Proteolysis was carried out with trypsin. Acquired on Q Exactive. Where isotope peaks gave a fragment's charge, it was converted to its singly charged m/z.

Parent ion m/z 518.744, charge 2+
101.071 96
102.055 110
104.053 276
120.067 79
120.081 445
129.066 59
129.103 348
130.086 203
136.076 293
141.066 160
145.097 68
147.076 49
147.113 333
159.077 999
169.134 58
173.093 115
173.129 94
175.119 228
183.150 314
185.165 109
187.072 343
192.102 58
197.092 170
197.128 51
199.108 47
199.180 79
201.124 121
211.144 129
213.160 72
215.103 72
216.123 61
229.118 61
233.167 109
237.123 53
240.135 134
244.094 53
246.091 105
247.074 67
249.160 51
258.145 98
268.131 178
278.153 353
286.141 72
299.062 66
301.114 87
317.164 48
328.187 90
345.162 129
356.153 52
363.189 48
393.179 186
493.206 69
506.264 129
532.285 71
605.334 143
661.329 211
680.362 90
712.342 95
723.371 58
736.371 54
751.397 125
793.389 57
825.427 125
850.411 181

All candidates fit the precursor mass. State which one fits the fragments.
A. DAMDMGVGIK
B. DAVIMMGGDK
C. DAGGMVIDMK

Best fit: C
b and y ion matches: 3 for A, 4 for B and 11 for C.

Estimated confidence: secure, 99%
What each peak is:
147.11	y1
278.15	y2
393.18	y3
506.26	y4
605.33	y5
736.37	y6
793.39	y7
850.41	y8
187.07	b2
244.09	b3
301.11	b4
129.10	y1-H2O
130.09	y1-NH3
159.08	a2
246.09	internal GGM
328.19	internal VID
345.16	internal GGMV
104.05	immonium M